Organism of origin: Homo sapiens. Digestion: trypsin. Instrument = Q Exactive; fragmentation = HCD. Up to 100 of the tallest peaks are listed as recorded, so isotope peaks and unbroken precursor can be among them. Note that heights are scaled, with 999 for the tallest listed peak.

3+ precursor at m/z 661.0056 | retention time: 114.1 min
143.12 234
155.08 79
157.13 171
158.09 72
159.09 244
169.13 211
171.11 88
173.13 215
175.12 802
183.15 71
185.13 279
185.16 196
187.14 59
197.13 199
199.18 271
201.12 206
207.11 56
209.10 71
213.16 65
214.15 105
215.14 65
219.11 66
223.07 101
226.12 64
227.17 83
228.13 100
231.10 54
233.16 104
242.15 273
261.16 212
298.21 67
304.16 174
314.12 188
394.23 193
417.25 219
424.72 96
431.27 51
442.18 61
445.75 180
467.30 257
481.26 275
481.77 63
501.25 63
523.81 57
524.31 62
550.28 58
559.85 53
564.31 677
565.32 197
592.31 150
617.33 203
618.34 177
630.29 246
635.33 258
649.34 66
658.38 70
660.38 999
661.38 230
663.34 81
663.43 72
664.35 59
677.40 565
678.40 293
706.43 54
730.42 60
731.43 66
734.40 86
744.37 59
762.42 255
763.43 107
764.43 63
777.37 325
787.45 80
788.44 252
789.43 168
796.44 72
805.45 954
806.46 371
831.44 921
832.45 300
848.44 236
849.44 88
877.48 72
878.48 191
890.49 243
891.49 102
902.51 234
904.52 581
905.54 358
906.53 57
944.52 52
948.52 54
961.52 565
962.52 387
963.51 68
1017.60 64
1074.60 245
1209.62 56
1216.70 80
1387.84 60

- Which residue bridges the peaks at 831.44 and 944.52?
  Measured gap 113.08 versus residue mass 113.08: a match to leucine or isoleucine (L/I).

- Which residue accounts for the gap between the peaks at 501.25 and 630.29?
  The observed gap, 129.04, agrees with the residue mass of glutamate (E), 129.04.

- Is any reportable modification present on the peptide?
  Yes, list carbamidomethylation on the N-terminus and oxidation on M7.

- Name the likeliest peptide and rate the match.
  1) (cam)-LAMQEFM(ox)ILPVGAANFR, highly likely, 85%
2) anything else, less likely, 15%

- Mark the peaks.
  143.12 [a1]; 158.09 [y1-NH3]; 171.11 [b1]; 175.12 [y1]; 214.15 [a2]; 228.13 [int. VGA]; 242.15 [b2]; 501.25 [b4]; 630.29 [b5]; 635.33 [y6]; 734.40 [y7]; 777.37 [b6]; 831.44 [y8]; 832.45 [y8 iso1]; 944.52 [y9]